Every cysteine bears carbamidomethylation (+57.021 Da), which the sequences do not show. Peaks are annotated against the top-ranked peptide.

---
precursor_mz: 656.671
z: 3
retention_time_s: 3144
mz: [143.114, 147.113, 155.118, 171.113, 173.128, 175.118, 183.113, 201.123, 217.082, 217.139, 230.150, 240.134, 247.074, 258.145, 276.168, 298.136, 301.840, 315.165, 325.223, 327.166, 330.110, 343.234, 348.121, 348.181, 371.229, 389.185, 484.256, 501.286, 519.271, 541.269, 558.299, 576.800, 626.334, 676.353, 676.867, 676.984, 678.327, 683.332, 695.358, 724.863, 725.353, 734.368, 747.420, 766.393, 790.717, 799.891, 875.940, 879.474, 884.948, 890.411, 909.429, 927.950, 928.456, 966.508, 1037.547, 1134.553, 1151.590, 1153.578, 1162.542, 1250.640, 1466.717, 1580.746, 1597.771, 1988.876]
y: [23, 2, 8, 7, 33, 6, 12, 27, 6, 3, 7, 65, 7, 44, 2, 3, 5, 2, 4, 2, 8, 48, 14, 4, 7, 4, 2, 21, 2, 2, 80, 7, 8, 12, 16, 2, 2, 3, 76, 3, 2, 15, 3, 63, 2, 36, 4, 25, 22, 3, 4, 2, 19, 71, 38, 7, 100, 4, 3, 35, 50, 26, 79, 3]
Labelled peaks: 171.113 -> internal-GI; 173.128 -> a2; 175.118 -> y1; 183.113 -> b2-H2O; 201.123 -> b2; 217.082 -> internal-DT; 230.150 -> a3; 240.134 -> b3-H2O; 247.074 -> internal-MD; 258.145 -> b3; 276.168 -> y2; 315.165 -> internal-TVN; 327.166 -> internal-PQT; 330.110 -> internal-MDT-H2O; 343.234 -> a4; 348.121 -> internal-MDT; 348.181 -> y6²⁺; 371.229 -> b4; 389.185 -> internal-SGIM; 484.256 -> b5-H2O; 501.286 -> y4; 519.271 -> y10²⁺; 541.269 -> y5-NH3; 558.299 -> y5; 676.353 -> y13²⁺; 678.327 -> y6-NH3; 695.358 -> y6; 724.863 -> y14-H2O²⁺; 725.353 -> b15-H2O²⁺; 734.368 -> b15²⁺; 766.393 -> y7; 875.940 -> y17-NH3²⁺; 879.474 -> y8; 927.950 -> y18²⁺; 966.508 -> y9; 1037.547 -> y10; 1134.553 -> y11-NH3; 1151.590 -> y11; 1250.640 -> y12; 1466.717 -> y14; 1580.746 -> y15-NH3; 1597.771 -> y15
Best candidate: LSGIMDTVNASLAHGPQTR
Posterior probability: 99%
Other candidates: -
Molecular formula: C82H138N26O28S
Cleavages seen: 17 of 18
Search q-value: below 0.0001
Protein: 3-phytase (SMACR_08881, A0A8S9A3P7)
Taxon: Sordaria macrospora
Precursor neutral mass: 1966.991 Da

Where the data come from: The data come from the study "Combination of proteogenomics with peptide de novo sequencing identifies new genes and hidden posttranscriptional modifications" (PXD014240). Species: Sordaria macrospora. Conditions of this sample: strain: R19027 (wild type); genotype: wild type; genome: PRJNA391581; material: mycelium; time: 7 days; medium: BMM liquid medium; method: trypsin digestion, pH 8. The proteins had been digested by trypsin.